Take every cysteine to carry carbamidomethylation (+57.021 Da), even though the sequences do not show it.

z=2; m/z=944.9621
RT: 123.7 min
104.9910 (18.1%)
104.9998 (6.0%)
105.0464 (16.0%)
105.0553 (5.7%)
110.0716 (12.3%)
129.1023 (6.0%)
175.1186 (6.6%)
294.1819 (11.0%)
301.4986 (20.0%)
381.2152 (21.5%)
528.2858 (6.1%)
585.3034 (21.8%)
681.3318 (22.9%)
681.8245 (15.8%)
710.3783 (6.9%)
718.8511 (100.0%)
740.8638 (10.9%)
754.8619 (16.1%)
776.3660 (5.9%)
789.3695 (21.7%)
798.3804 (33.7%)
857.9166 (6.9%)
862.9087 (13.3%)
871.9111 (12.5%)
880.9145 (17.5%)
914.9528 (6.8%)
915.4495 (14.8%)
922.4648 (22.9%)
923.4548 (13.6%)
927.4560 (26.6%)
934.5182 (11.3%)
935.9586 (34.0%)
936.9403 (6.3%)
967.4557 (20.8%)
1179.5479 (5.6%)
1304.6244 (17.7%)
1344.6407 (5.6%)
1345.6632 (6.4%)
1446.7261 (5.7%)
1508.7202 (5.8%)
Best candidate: [Gln->pyro-Glu]-QLIDTRPDSASHGFSFK (confident, 99%)
Monoisotopic mass: 1887.9115 Da | Precursor error: -1.0 ppm | Explained intensity: 65% | Bond coverage: 9 of 16 | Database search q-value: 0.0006 | Protein: Amidase domain-containing protein (FAAHL, A0A8V1A316) | Position in protein: 124-140 | Taxon: Gallus gallus | Measured neutral mass: 1887.910 Da
Fragment annotation:
- y13 2+, 718.85
- precursor-H2O 2+, 935.96
- b15 2+, 798.38
- b13 2+, 681.33
- b8, 922.46
- y5, 585.30
- b15-H2O 2+, 789.37
- y3, 381.22
- y9, 967.46
- b12, 1304.62
- b14 2+, 754.86
- b16-H2O 2+, 862.91
- b16 2+, 871.91
- imm(H), 110.07
- y2, 294.18
- b6, 710.38
- y4, 528.29
- y1-H2O, 129.10
- y14 2+, 776.37
- b14, 1508.72
- y11, 1179.55

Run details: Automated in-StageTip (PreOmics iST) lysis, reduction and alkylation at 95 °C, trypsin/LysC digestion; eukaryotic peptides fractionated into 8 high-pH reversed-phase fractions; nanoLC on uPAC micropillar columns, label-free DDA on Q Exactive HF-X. The sample: organism: Gallus gallus; fraction: high-pH fraction 7. The digestion used trypsin. The peptide ions were fragmented by HCD.